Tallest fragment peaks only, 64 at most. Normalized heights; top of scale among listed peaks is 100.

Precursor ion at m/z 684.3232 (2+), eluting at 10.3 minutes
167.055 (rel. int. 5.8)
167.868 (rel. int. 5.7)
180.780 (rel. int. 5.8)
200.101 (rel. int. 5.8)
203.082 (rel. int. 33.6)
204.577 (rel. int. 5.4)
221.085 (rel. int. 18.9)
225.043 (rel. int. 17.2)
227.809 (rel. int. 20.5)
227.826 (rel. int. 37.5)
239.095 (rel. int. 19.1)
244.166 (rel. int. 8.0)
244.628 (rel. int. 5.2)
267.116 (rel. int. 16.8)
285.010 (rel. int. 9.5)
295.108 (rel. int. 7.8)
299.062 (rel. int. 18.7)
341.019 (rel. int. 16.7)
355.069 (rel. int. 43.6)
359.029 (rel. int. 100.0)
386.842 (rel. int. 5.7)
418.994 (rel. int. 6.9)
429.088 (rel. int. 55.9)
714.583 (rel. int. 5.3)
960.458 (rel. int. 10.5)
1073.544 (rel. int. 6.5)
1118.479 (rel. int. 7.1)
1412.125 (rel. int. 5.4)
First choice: MYLTVEEEEPK
Estimated confidence: 90%
Modifications: none
Elemental formula: C60H94N12O22S
Theoretical neutral mass: 1366.6326 Da
Matched intensity: 10%
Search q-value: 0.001
Peak assignments: 244.166: y2, 267.116: a2, 295.108: b2, 960.458: y8, 1073.544: y9

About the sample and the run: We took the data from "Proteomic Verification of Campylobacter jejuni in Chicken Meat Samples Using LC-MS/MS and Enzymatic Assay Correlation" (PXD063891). In terms of species, the sample is from Campylobacter jejuni. Recorded for this sample: material: bacterial colonies isolated from retail chicken meat; medium: selective agar, microaerobic, 37 °C; extract: whole-cell lysate, in-gel trypsin digest. Digestion protease: trypsin. What were the spectra measured on? Orbitrap Exploris 240.